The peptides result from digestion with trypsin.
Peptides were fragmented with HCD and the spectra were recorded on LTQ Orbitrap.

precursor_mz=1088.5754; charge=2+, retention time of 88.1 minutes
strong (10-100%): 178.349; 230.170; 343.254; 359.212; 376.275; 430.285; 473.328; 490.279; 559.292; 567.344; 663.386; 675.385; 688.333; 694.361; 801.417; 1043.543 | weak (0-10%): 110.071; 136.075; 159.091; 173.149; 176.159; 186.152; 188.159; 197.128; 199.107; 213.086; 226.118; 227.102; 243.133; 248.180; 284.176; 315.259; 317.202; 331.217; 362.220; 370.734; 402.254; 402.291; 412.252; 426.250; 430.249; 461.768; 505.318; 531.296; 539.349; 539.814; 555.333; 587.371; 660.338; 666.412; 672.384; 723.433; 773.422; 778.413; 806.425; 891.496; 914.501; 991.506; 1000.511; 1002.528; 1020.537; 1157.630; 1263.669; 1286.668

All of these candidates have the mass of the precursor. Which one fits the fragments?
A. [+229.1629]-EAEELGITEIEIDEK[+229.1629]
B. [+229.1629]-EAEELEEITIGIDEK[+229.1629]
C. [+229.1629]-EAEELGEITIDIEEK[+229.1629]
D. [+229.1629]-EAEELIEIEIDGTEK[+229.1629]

Result: D, [+229.1629]-EAEELIEIEIDGTEK[+229.1629]. Matched b and y fragment ions: 7 for A, 7 for B, 7 for C and 13 for D.

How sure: fairly confident, 90%
Ions assigned: {"y(1)": 376.28, "y(2)": 505.32, "y(4)": 663.39, "y(5)": 778.41, "y(6)": 891.50, "y(7)": 1020.54, "b(1)": 359.21, "b(2)": 430.25, "b(3)": 559.29, "b(4)": 688.33, "b(5)": 801.42, "b(6)": 914.50, "b(7)": 1043.54, "y(7)-H2O": 1002.53, "a(1)": 331.22, "a(2)": 402.25, "a(3)": 531.30, "a(4)": 660.34, "a(5)": 773.42, "whole tag": 230.17}